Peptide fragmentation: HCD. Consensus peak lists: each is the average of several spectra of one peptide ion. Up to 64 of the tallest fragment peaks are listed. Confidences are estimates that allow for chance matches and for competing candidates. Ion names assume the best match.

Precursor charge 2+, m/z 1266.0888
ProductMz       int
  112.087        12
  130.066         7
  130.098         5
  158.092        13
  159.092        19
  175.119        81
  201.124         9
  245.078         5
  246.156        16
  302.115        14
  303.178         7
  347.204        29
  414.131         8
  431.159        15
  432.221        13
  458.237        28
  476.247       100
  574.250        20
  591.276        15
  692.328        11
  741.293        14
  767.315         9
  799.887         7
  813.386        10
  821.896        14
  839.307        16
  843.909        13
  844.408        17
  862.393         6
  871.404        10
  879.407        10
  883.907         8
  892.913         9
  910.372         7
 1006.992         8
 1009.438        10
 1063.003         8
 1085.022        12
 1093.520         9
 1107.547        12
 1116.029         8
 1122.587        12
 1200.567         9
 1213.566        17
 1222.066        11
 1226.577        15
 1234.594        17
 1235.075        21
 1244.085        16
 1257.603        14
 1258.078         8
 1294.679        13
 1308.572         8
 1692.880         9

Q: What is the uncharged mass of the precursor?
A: The neutral mass is 2530.163 Da, from (m/z − 1.00728) × 2.

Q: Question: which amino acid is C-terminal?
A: Arginine, R.

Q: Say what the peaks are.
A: 175.119 (y1 +R), 246.156 (y2 +A), 347.204 (y3 +T), 476.247 (y4 +E), 591.276 (y5 +D), 692.328 (y6 +T), 1122.587 (y10), 1294.679 (y12 +AT), 1692.880 (y16), 302.115 (b2 +WD), 431.159 (b3 +E), 839.307 (b7), 1308.572 (b12), 158.092 (y1-NH3), 458.237 (y4-H2O), 574.250 (y5-NH3), 1257.603 (precursor-NH3++), 245.078 (internal DE), 112.087 (imm R-NH3), 159.092 (imm W)

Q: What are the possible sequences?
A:
- WDEVGVDVVAEATGLFLTDETAR plus a potassium ion in place of a proton (+37.956 Da), site not determined, 99%

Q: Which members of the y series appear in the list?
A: y1, y2, y3, y4, y5, y6, y10, y12 and y16.

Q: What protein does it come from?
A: Glyceraldehyde-3-phosphate dehydrogenase A (gapA, P0A9B2), residues 85 to 107.

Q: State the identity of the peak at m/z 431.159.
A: The ion b3 gives the peak at m/z 431.159; it corresponds to the first 3 residues (WDE), charge 1+.

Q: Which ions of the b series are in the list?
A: b2, b3, b7 and b12.